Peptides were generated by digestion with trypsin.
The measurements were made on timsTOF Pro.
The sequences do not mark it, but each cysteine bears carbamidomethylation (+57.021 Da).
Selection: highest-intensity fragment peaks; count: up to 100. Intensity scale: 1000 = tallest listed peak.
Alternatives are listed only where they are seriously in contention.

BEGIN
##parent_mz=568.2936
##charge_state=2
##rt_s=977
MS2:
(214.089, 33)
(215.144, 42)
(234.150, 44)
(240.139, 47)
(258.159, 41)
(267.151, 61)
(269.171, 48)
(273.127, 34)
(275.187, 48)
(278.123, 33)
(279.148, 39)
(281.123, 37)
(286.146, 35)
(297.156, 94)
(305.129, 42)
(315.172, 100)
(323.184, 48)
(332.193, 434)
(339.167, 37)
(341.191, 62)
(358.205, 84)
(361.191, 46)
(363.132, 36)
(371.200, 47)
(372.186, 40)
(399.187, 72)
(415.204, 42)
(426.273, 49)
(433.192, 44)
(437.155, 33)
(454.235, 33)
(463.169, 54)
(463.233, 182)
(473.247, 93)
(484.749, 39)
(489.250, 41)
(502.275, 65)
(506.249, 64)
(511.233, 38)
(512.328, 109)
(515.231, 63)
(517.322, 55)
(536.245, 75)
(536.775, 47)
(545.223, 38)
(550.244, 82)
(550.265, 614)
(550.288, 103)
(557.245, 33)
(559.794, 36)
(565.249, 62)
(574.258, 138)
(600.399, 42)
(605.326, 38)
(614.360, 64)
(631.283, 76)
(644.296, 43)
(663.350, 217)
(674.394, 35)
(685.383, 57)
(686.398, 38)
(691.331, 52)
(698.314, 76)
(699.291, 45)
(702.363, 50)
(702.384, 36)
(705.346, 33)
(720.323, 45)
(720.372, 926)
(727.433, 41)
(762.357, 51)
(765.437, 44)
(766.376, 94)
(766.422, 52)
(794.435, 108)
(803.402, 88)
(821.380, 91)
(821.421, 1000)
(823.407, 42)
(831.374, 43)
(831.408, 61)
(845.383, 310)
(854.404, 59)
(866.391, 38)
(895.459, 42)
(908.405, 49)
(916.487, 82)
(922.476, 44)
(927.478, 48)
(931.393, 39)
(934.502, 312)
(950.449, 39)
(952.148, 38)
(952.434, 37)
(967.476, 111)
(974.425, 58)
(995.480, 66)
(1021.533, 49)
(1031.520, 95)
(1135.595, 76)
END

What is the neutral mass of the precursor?
1134.573 Da, the result of (m/z minus 1.00728) times 2.

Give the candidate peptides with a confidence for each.
NSLTGLSMGGAK (confidence 99%)

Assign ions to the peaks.
332.193 y4; 463.233 y5; 550.265 y6; 663.350 y7; 720.372 y8; 821.421 y9; 934.502 y10; 1021.533 y11; 702.363 y8-H2O; 803.402 y9-H2O; 916.487 y10-H2O; 297.156 b3-H2O; 399.187 b4-NH3

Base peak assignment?
The ion at m/z 821.421 is y9, corresponding to the last 9 residues (TGLSMGGAK), charge 1+.

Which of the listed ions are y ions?
y4, y5, y6, y7, y8, y9, y10 and y11.